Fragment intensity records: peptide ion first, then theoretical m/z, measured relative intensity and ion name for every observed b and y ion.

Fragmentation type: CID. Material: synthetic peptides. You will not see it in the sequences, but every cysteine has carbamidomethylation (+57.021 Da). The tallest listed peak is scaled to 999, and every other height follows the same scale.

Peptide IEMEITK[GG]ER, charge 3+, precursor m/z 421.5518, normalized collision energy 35
175.1190	70	y1
243.1339	380	b2
273.6534	70	y3++
304.1616	210	y2
324.1772	220	y4++
374.1744	60	b3
380.7192	210	y5++
445.2405	30	y6++
480.2469	30	b7++
503.2170	170	b4
510.7608	999	y7++
546.2994	260	y3
575.2820	490	y8++
616.3011	110	b5
647.3471	220	y4
717.3488	30	b6
760.4312	100	y5
889.4738	20	y6

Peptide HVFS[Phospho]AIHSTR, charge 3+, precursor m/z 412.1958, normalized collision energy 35
138.5870	40	y2++
175.1190	220	y1
182.1030	30	y3++
192.6051	40	b3++
237.1346	420	b2
250.6324	100	y4++
276.1666	589	y2
307.1745	60	y5++
311.6229	90	b5++
342.6930	90	y6++
363.1987	649	y3
368.1649	200	b6++
384.2030	330	b3
426.1922	100	y7++
436.6944	40	b7++
480.2104	380	b8++
500.2576	999	y4
530.7343	170	b9++
549.2606	639	y9++
551.2014	50	b4
613.3416	50	y5
622.2385	30	b5
684.3787	10	y6
735.3226	50	b6

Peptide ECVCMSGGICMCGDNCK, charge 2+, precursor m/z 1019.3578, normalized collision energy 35
307.1435	32	y2
389.1489	32	b3
421.1864	48	y3
536.2133	387	y4
593.2348	161	y5
607.7247	48	y10++
680.2201	64	b5
753.2654	403	y6
767.2521	81	b6
824.2736	97	b7
825.2870	210	y14++
874.8212	64	y15++
881.2950	81	b8
884.3059	306	y7
954.8365	306	y16++
994.3791	306	b9
1044.3365	999	y8
1154.4098	145	b10
1157.4207	193	y9
1214.4421	258	y10
1271.4635	387	y11
1285.4502	97	b11
1358.4956	580	y12
1445.4808	81	b12
1489.5361	129	y13
1502.5023	48	b13
1617.5293	81	b14
1649.5668	226	y14
1748.6351	16	y15
1891.6029	48	b16

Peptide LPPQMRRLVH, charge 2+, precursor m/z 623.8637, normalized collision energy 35
211.1441	30	b2
255.1452	45	y2
340.7194	45	y5++
368.2292	30	y3
436.2554	45	b4
440.2527	182	b7++
496.7947	257	b8++
518.7953	166	y8++
524.3303	575	y4
546.3290	999	b9++
567.2960	409	b5
680.4315	30	y5
723.3970	484	b6
879.4982	45	b7
939.5305	30	y7
1036.5833	76	y8
1091.6506	91	b9

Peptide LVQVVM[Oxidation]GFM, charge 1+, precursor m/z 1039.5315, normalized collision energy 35
341.2183	20	b3
440.2867	60	b4
501.1836	50	y4
539.3552	100	b5
600.2520	100	y5
686.3906	160	b6
699.3204	50	y6
743.4120	130	b7
827.3790	120	y7
890.4804	999	b8

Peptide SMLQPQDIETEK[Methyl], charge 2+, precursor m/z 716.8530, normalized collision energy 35
219.0798	40	b2
332.1638	80	b3
391.2187	10	y3
460.2224	140	b4
487.2455	50	y8++
520.2613	40	y4
551.2748	50	y9++
557.2752	10	b5
607.8168	140	y10++
633.3454	20	y5
673.3370	20	y11++
685.3338	40	b6
748.3723	30	y6
800.3607	10	b7
913.4448	10	b8
973.4836	999	y8
1101.5422	60	y9
1214.6263	20	y10

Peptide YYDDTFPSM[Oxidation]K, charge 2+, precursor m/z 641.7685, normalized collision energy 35
294.1482	110	y2
327.1339	220	b2
381.1802	60	y3
442.1609	170	b3
478.2330	759	y4
557.1878	160	b4
560.2368	50	y9++
625.3014	320	y5
658.2355	100	b5
726.3491	170	y6
805.3039	340	b6
841.3760	200	y7
902.3567	30	b7
956.4030	999	y8
989.3887	70	b8
1119.4663	80	y9
1136.4241	30	b9

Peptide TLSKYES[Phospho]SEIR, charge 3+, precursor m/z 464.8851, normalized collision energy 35
175.1190	20	y1
209.1264	20	y3++
215.1390	100	b2
288.2030	50	y2
361.6896	30	b6++
400.6629	70	y6++
417.2456	20	y3
504.2776	10	y4
553.2261	30	b9++
589.7581	999	y9++
609.7681	10	b10++
646.3001	40	y10++
671.2760	10	y5
800.3186	10	y6

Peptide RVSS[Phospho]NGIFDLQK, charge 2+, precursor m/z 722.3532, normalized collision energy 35
256.1768	190	b2
275.1714	210	y2
343.2088	100	b3
388.2554	999	y3
467.7533	70	y8++
471.2157	20	b8++
503.2824	310	y4
510.2072	10	b4
528.7291	50	b9++
551.2524	120	y9++
585.2712	30	b10++
594.7684	50	y10++
624.2501	300	b5
644.3027	70	y11++
649.3005	130	b11++
650.3508	569	y5
681.2716	210	b6
763.4349	120	y6
794.3557	410	b7
820.4564	210	y7
934.4993	130	y8
941.4241	280	b8
1056.4510	839	b9
1101.4976	180	y9
1169.5350	330	b10
1188.5297	170	y10
1287.5980	10	y11
1297.5936	350	b11

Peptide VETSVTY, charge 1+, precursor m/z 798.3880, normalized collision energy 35
229.1183	31	b2
283.1288	72	y2
330.1660	103	b3
382.1973	31	y3
417.1980	93	b4
469.2293	41	y4
516.2664	999	b5
570.2770	165	y5
617.3141	433	b6